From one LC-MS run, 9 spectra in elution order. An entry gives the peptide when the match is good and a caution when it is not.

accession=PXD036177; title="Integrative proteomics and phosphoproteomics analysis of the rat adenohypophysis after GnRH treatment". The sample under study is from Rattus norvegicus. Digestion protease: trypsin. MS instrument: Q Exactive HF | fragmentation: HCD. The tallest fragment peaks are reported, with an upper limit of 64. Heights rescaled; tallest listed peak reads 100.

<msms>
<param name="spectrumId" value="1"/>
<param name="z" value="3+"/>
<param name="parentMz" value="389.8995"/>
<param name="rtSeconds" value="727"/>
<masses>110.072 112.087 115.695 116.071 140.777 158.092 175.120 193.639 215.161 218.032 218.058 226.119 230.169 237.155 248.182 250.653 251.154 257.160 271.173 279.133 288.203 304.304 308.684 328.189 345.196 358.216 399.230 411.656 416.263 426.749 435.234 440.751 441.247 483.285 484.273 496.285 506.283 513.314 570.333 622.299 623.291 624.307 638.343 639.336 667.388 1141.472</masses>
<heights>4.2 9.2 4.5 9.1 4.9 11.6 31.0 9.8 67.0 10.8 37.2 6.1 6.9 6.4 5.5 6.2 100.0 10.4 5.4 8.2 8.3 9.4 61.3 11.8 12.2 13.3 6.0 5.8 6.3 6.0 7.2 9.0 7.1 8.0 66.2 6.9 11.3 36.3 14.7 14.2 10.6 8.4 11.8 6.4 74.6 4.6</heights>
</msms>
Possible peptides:
- [TMT6plex]-RDPGPQLR - near certain
Error: +3.7 ppm; Intensity explained: 57%
Peak labels: b2²⁺ (251.154); y6 (667.388); b2-NH3 (484.273); y4 (513.314); y1 (175.120); y5 (570.333); b4²⁺ (328.189); b4-NH3 (638.343); y1-NH3 (158.092); y4²⁺ (257.160); b1²⁺ (193.639); immonium R-NH3 (112.087); b6²⁺ (440.751); y2 (288.203); b2-H2O (483.285); intact tag (230.169); y4-NH3 (496.285); y3 (416.263); int(PQ) (226.119); y3-NH3 (399.230); y2-NH3 (271.173)

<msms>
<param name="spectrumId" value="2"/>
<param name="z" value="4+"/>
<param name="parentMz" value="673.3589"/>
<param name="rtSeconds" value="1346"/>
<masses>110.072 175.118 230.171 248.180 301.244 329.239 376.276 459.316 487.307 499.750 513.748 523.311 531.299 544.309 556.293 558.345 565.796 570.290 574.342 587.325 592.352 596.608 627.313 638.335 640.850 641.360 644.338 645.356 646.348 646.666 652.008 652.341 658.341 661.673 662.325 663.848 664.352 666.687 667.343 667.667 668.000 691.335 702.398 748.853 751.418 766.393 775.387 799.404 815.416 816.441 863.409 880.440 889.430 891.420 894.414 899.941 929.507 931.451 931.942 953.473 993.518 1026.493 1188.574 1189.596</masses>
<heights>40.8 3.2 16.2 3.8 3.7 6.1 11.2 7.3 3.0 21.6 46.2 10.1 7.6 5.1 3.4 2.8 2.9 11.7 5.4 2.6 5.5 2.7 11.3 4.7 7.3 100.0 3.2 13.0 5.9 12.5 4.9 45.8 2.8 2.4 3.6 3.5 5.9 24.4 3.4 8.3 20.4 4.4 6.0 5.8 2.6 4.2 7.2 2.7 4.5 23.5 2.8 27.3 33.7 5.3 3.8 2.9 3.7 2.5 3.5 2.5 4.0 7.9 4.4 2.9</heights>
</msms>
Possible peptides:
- [TMT6plex]-VEEGMNHINQDMK[TMT6plex]EAEK[TMT6plex] isolated at M+1 - very likely
Intensity explained: 33%
Peak labels: b7²⁺ (513.748); immonium H (110.072); b6 (889.430); intact tag (230.171); b8²⁺ (570.290); b9²⁺ (627.313); y1 (376.276); b7 (1026.493); b5 (775.387); b1 (329.239); y7-NH3²⁺ (646.348); b11²⁺ (748.853); b10²⁺ (691.335); a1 (301.244); y2-H2O (487.307); y3-H2O (558.345); b3 (587.325)

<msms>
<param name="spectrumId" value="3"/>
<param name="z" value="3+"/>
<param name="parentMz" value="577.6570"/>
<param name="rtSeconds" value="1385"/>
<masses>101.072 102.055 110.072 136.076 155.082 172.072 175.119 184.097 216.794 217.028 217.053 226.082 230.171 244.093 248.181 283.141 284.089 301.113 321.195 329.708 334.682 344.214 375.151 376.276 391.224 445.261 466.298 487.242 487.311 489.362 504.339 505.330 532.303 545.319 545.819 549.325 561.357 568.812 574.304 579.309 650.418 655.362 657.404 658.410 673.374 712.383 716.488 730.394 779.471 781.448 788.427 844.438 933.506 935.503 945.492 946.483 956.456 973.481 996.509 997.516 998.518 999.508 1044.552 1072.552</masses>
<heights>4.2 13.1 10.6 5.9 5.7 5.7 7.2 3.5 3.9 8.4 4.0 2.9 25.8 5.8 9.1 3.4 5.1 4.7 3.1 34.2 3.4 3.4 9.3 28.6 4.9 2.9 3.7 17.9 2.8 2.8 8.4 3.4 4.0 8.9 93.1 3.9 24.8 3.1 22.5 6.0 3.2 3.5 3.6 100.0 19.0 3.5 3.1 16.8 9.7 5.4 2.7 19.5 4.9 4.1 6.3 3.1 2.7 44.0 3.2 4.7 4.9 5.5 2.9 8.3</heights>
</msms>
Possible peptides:
- [TMT6plex]-NTEVGNEVPGQK[TMT6plex] isolated at M+1 - near certain
Intensity explained: 60%
Peak labels: y4 (658.410); b7 (973.481); y4²⁺ (329.708); y1 (376.276); intact tag (230.171); y3 (561.357); b3 (574.304); b6 (844.438); b4 (673.374); b5 (730.394); immonium E (102.055); y2 (504.339); b8 (1072.552); a7 (945.492); int(NE) (244.093); int(GN) (172.072); int(PG) (155.082); int(GNE) (301.113); immonium Q (101.072); b5-H2O (712.383); b4-H2O (655.362); b1 (344.214); int(PGQ) (283.141); y4-NH3²⁺ (321.195); a8 (1044.552); b2 (445.261); int(NE-H2O) (226.082); y2-NH3 (487.311); b7-NH3 (956.456)

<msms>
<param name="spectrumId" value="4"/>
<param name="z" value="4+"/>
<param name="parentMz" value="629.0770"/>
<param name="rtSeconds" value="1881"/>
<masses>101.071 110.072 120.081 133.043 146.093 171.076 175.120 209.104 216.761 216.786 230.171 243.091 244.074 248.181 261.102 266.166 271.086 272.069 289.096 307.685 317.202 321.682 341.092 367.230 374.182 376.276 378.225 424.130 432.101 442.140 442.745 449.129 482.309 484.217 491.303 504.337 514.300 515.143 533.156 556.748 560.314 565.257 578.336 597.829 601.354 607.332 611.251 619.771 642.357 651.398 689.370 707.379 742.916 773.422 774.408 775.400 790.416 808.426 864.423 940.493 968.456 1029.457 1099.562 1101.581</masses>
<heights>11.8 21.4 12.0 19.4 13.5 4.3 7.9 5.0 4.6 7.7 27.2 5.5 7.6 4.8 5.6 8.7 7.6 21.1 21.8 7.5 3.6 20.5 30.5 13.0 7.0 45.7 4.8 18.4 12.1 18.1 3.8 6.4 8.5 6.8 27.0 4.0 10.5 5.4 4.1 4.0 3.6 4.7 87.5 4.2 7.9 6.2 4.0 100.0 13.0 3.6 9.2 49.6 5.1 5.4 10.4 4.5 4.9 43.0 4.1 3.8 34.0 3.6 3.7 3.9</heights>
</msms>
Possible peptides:
- [TMT6plex]-HFQLEQDK[TMT6plex]PEEQTAHAF - likely
Peak labels: intact tag (230.171); immonium H (110.072); b3²⁺ (321.682); b1 (367.230); b3 (642.357); immonium F (120.081); immonium Q (101.071); b2 (514.300); y3 (374.182); b8²⁺ (742.916); b4²⁺ (378.225); b5²⁺ (442.745); y9 (1029.457)

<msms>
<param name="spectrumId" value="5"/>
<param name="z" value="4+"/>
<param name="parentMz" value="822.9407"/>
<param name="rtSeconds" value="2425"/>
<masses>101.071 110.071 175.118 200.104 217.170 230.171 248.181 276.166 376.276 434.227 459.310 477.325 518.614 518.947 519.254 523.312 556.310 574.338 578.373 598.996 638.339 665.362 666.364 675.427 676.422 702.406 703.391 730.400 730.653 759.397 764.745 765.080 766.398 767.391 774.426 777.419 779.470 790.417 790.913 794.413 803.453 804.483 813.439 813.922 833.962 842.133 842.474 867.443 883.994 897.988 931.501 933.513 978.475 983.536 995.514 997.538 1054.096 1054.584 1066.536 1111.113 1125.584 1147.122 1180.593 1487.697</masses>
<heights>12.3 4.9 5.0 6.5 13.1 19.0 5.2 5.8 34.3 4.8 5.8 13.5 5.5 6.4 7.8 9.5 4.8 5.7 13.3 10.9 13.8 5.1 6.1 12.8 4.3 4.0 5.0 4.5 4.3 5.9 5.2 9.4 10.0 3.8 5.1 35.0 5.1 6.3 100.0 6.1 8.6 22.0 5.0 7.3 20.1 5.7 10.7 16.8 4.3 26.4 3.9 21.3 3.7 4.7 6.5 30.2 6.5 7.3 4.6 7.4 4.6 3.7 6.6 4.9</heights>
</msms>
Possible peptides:
- [TMT6plex]-LQEHLRPYATDLQAQINAQTQDM[Oxidation]K[TMT6plex] isolated at M+2 - near certain
Intensity explained: 53%
Peak labels: b11²⁺ (777.419); y1 (376.276); b15²⁺ (997.538); b13²⁺ (897.988); b14²⁺ (933.513); b12²⁺ (833.962); intact tag (230.171); y5 (867.443); y3 (638.339); immonium Q (101.071); b13³⁺ (598.996); y4 (766.398); y2 (523.312); b18³⁺ 13C (765.080); y5-CH4SO (803.453); b17²⁺ (1111.113); y8 (1180.593); int(QA) (200.104); y6 (995.514); b11³⁺ 13C (518.947); y2-CH4SO (459.310); y3-CH4SO (574.338); b11³⁺ (518.614); b18³⁺ (764.745); b15³⁺ (665.362); immonium H (110.071); y5²⁺ (434.227); b12³⁺ (556.310); y7 (1066.536); y6-CH4SO (931.501); y6-NH3 (978.475)

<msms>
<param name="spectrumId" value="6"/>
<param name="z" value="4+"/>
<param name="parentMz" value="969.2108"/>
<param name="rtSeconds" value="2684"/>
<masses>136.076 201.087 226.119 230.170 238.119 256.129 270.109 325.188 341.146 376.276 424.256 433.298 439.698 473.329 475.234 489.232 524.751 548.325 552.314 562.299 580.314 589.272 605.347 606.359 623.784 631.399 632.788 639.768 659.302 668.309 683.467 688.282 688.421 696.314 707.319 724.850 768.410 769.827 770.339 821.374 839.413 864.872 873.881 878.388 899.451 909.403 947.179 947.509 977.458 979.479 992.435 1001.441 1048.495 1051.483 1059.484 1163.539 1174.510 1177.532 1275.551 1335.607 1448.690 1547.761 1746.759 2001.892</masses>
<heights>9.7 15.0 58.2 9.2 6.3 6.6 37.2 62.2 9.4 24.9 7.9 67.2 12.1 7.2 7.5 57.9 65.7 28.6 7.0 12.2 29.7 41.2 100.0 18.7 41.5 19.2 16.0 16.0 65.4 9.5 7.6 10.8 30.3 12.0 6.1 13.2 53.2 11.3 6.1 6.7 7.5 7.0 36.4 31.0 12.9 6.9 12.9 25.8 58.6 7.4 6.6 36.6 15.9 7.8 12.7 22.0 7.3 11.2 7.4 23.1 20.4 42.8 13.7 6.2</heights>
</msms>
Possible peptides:
- [TMT6plex]-C[Carbamidomethyl]SETGGGVAESAIVPQVPSAPGTSETDC[Carbamidomethyl]MYGN[Deamidated]GK[TMT6plex] isolated at M+1 - very likely
Intensity explained: 59%
Peak labels: y4 (605.347); y2 (433.298); int(VPQ) (325.188); b8 (977.458); int(PQ) (226.119); y5 (768.410); b14 (1547.761); y17²⁺ (1001.441); y14²⁺ (873.881); b7 (878.388); int(PQVPSA) (580.314); y3 (548.325); y1 (376.276); b12 (1335.607); y20²⁺ (1163.539); b13 (1448.690); b9 (1048.495); int(AE) (201.087); y14 (1746.759); y6 (899.451); y7 (1059.484); b10 (1177.532); immonium Y (136.076); intact tag (230.170); int(VPQV) (424.256); y9 (1275.551); y8 (1174.510); y14-H2O²⁺ (864.872); y15²⁺ (909.403); b6 (821.374); y17-H2O²⁺ (992.435); int(PSA) (256.129); int(PSA-H2O) (238.119); y17 (2001.892); b4 (707.319)

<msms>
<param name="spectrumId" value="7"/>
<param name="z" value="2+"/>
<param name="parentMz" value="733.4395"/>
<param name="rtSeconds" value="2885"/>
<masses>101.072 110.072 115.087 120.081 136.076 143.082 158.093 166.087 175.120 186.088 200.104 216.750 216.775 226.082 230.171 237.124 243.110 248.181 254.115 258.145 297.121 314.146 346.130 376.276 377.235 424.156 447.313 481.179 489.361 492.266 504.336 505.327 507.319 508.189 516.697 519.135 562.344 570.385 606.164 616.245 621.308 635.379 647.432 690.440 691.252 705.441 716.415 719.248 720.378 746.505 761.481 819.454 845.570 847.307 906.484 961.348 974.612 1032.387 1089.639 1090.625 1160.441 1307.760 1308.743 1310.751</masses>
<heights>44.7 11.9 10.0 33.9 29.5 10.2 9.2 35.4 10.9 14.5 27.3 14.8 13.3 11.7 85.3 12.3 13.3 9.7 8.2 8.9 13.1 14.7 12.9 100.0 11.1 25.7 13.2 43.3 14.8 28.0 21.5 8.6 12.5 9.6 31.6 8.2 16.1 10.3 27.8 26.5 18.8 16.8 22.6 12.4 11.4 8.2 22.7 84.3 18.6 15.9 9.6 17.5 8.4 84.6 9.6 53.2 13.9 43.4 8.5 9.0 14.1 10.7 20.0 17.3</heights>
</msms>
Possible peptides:
- [TMT6plex]-FN[Deamidated]EVVSALK[TMT6plex] - near certain
Error: +3.5 ppm; Intensity explained: 29%
Peak labels: y1 (376.276); intact tag (230.171); immonium F (120.081); b2 (492.266); y4 (647.432); b3 (621.308); b4 (720.378); b5 (819.454); y5 (746.505); y2 (489.361); y7 (974.612); b1 (377.235); b6 (906.484); int(VSA) (258.145); y8 (1089.639); y6 (845.570)

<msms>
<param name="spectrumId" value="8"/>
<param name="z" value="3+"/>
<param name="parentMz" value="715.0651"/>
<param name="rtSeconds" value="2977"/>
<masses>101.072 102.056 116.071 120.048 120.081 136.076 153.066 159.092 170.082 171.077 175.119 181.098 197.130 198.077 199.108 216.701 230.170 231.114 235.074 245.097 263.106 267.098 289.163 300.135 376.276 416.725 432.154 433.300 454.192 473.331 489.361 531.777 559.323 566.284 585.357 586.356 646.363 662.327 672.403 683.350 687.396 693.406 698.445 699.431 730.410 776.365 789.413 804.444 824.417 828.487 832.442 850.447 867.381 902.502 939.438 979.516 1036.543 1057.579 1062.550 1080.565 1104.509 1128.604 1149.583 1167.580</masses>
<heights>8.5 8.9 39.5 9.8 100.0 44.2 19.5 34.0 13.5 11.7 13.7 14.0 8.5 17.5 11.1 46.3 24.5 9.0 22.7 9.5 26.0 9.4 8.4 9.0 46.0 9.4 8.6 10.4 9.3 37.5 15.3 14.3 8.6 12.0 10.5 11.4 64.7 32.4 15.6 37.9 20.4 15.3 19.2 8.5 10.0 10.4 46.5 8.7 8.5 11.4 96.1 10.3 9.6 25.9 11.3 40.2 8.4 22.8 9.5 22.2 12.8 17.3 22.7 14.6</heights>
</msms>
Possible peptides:
- [TMT6plex]-AGTC[Carbamidomethyl]LGILANDGVLLAAER - very likely
Error: +3.0 ppm; Intensity explained: 15%
Peak labels: b6 (789.413); b7 (902.502); intact tag (230.170); y10 (1057.579); y11 (1128.604); y6 (672.403); y1 (175.119); y8 (828.487); immonium E (102.056); y5 (559.323)

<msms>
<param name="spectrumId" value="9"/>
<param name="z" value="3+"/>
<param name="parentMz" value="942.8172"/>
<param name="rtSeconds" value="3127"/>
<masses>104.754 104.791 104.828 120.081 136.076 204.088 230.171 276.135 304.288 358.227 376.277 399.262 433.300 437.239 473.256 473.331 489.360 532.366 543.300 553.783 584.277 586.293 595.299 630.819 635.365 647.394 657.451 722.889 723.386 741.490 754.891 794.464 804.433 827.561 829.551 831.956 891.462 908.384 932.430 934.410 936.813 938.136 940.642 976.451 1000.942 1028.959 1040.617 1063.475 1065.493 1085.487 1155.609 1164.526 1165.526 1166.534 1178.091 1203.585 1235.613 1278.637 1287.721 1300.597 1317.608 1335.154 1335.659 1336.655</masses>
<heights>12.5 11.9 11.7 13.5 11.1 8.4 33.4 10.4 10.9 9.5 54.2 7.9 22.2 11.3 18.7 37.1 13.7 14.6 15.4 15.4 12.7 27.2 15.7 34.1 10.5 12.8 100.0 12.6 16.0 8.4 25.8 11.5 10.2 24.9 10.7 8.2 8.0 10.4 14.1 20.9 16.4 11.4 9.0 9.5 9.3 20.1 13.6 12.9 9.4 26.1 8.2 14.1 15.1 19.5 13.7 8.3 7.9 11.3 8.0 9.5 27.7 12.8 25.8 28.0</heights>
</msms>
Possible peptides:
- [TMT6plex]-QDMEQAMTPSEMANALGLPALK[TMT6plex] plus a sodium ion in place of a proton (+21.982 Da), site not determined - toss-up
Peak labels: y4 (657.451); y1 (376.277); intact tag (230.171); b3-H2O (586.293); y6 (827.561); b8 13C2 (1166.534); b2 (473.256); p-H2O³⁺ (936.813); b8 13C (1165.526); b6 (932.430); b8 (1164.526); y2 (489.360); b7 (1063.475); b1 (358.227); y7 (940.642); y14²⁺ (831.956)